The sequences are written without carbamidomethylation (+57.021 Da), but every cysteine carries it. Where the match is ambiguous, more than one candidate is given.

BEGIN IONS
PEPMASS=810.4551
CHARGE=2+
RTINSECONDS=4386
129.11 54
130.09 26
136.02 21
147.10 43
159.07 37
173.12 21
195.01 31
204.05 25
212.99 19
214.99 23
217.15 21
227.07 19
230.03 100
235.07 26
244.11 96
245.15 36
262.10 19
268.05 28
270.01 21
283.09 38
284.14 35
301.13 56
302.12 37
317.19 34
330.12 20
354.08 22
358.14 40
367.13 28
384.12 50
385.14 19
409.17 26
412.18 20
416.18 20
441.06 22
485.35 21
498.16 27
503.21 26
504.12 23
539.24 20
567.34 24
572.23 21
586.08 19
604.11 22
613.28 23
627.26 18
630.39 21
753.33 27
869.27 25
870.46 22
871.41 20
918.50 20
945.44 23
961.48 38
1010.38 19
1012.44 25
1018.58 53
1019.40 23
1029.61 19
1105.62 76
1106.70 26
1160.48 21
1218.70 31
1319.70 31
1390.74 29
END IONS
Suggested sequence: TQATLSGPFLTSVLGK (confidence 0.99)
Modifications: none
Theoretical neutral mass: 1618.8930 Da
Matched intensity: 43%
Bonds covered: 11 of 15
Assignments: 147.10 (y1); 204.05 (y2); 317.19 (y3); 416.18 (y4); 503.21 (y5); 961.48 (y9); 1018.58 (y10); 1105.62 (y11); 1218.70 (y12); 1319.70 (y13); 1390.74 (y14); 230.03 (b2); 301.13 (b3); 129.11 (y1-H2O); 485.35 (y5-H2O); 212.99 (b2-NH3); 283.09 (b3-H2O); 384.12 (b4-H2O); 498.16 (b5-NH3); 1019.40 (y10+i); 1106.70 (y11+i)

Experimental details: Protease used: trypsin. Fragmentation was done with HCD. Low-resolution MS/MS; allow 0.5 m/z on fragment masses.